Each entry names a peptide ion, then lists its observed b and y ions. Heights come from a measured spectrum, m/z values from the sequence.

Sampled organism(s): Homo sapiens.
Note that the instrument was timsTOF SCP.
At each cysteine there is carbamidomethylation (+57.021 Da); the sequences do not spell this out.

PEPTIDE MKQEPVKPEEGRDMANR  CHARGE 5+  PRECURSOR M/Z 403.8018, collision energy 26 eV
289.162 | 55 y2
360.199 | 39 y3
381.687 | 40 y6++
388.201 | 22 b3
410.198 | 54 y7++
469.760 | 44 b8++
474.719 | 36 y8++
491.239 | 32 y4
539.241 | 17 y9++
587.767 | 100 y10++
606.266 | 27 y5
651.815 | 78 y11++
701.349 | 59 y12++
749.875 | 30 y13++
1077.474 | 9 y9

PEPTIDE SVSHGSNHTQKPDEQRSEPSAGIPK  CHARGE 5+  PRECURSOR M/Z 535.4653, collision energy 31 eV
244.166 | 100 y2
357.250 | 17 y3
403.681 | 74 b8++
443.237 | 27 y9++
485.308 | 40 y5
521.288 | 47 y10++
555.252 | 41 b6
585.317 | 52 y11++
669.295 | 62 b7
669.393 | 27 y7
755.878 | 36 y14++
819.926 | 65 y15++
907.402 | 49 b9
1035.460 | 35 b10

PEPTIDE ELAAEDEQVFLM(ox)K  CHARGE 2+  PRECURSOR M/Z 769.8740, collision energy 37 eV
243.134 | 43 b2
294.148 | 100 y2
314.171 | 44 b3
385.208 | 32 b4
407.232 | 4 y3
514.251 | 33 b5
554.301 | 39 y4
629.278 | 35 b6
653.369 | 29 y5
758.320 | 20 b7
781.428 | 31 y6
886.379 | 18 b8
910.470 | 19 y7
985.447 | 18 b9
1025.497 | 25 y8
1154.540 | 23 y9
1296.614 | 18 y11

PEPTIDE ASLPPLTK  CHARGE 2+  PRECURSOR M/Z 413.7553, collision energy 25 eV
272.160 | 58 b3
361.245 | 26 y3
458.297 | 36 y4
555.350 | 100 y5
579.350 | 27 b6
668.434 | 23 y6
755.466 | 17 y7

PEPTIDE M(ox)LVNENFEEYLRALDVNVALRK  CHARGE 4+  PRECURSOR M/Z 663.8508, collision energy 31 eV
360.195 | 73 b3
416.298 | 100 y3
487.335 | 34 y4
549.835 | 93 y10++
586.404 | 35 y5
603.281 | 45 b5
684.428 | 76 y12++
777.867 | 69 b12++
895.002 | 54 y15++
968.536 | 82 y16++
1033.996 | 74 b17++

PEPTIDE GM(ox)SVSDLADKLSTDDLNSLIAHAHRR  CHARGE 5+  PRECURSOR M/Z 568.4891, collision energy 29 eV
338.691 | 100 y5++
374.210 | 96 y6++
391.165 | 24 b4
430.752 | 73 y7++
468.279 | 41 y3
487.294 | 90 y8++
530.810 | 86 y9++
587.831 | 67 y10++
593.224 | 67 b6
644.373 | 49 y11++
706.308 | 35 b7
776.346 | 59 b15++
853.440 | 16 y15++

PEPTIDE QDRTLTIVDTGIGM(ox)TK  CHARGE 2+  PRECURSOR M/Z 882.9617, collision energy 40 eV
248.160 | 100 y2
452.217 | 21 y4
565.301 | 72 y5
622.323 | 63 y6
723.371 | 42 y7
828.457 | 39 b7
838.398 | 94 y8
927.526 | 19 b8
1042.553 | 44 b9
1313.706 | 46 b12

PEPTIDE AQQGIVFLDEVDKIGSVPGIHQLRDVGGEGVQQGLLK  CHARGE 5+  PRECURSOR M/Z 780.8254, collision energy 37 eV
328.162 | 12 b3
385.183 | 62 b4
430.302 | 82 y4
498.267 | 86 b5
744.404 | 72 b7
1051.079 | 100 y20++
1085.595 | 21 y11

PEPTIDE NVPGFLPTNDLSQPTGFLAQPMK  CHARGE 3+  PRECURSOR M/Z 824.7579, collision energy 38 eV
311.171 | 59 b3
375.206 | 34 y3
503.265 | 73 y4
515.261 | 38 b5
545.292 | 100 y10++
574.302 | 94 y5
609.321 | 51 y11++
628.345 | 55 b6
687.386 | 29 y6
725.398 | 33 b7
826.446 | 30 b8
834.454 | 74 y7
874.438 | 71 y16++
891.476 | 33 y8
922.964 | 70 y17++
992.523 | 42 y9
1055.516 | 60 b10
1089.576 | 33 y10
1130.078 | 43 y21++
1217.635 | 28 y11

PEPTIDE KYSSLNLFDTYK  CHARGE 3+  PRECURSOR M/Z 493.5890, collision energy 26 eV
310.176 | 47 y2
379.198 | 40 b3
411.224 | 100 y3
466.230 | 44 b4
526.251 | 36 y4
579.314 | 20 b5
673.319 | 49 y5
693.357 | 51 b6
786.403 | 16 y6
806.441 | 34 b7
900.446 | 44 y7